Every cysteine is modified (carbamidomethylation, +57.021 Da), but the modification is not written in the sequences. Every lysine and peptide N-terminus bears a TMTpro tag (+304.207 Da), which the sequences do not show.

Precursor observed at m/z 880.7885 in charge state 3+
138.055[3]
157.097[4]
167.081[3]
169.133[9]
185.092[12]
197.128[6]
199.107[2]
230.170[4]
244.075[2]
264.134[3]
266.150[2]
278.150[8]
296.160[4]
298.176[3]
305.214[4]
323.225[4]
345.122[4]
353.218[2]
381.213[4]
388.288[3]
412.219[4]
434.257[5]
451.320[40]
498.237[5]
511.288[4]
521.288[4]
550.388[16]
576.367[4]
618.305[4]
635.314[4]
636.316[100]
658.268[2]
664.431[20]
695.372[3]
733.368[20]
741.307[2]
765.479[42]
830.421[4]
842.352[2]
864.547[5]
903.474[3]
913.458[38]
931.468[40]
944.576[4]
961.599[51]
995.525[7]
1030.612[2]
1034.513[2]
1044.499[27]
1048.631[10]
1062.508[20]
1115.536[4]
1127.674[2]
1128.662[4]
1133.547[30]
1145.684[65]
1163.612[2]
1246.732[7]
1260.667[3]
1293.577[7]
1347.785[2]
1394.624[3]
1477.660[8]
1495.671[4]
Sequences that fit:
#1 ESDPPTMACTTPSPVTNVK (prob. 99%)
Elemental formula: C100[13C]14H188N24[15N]4O38S2; Monoisotopic mass: 2639.3432 Da; Mass error: +0.2 ppm; Share of listed intensity explained: 92%; Bond coverage: 18 of 18; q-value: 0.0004
Assignments: 451.32 [y1], 550.39 [y2], 664.43 [y3], 765.48 [y4], 864.55 [y5], 961.60 [y6], 1048.63 [y7], 1145.68 [y8], 1246.73 [y9], 1347.79 [y10], 434.26 [b1], 521.29 [b2], 636.32 [b3], 733.37 [b4], 830.42 [b5], 931.47 [b6], 1062.51 [b7], 1133.55 [b8], 1293.58 [b9], 1394.62 [b10], 1495.67 [b11], 944.58 [y6-NH3], 1030.61 [y7-H2O], 1127.67 [y8-H2O], 1128.66 [y8-NH3], 618.31 [b3-H2O], 913.46 [b6-H2O], 1044.50 [b7-H2O], 1115.54 [b8-H2O], 1477.66 [b11-H2O], 903.47 [a6], 1034.51 [a7], 157.10 [int. PS-CO], 167.08 [int. PS-H2O], 169.13 [int. PV-CO], 185.09 [int. PS], 197.13 [int. PV], 199.11 [int. PT], 278.15 [int. PPT-H2O], 296.16 [int. PPT], 298.18 [int. PVT], 381.21 [int. PSPV], 412.22 [int. PVTN], 498.24 [int. PPTMA], 511.29 [int. PVTNV], 658.27 [int. PPTMAC], 305.21 [intact tag]

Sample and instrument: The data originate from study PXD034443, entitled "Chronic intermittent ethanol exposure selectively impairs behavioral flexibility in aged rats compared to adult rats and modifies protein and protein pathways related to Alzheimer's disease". Sample from Rattus norvegicus. Experimental condition: material: hippocampus; time: young adult (8 weeks old at start); tmt mix: ethanol gavage and water gavage rats; fraction: 20. Digestion enzyme: trypsin. Instrument | Q Exactive HF.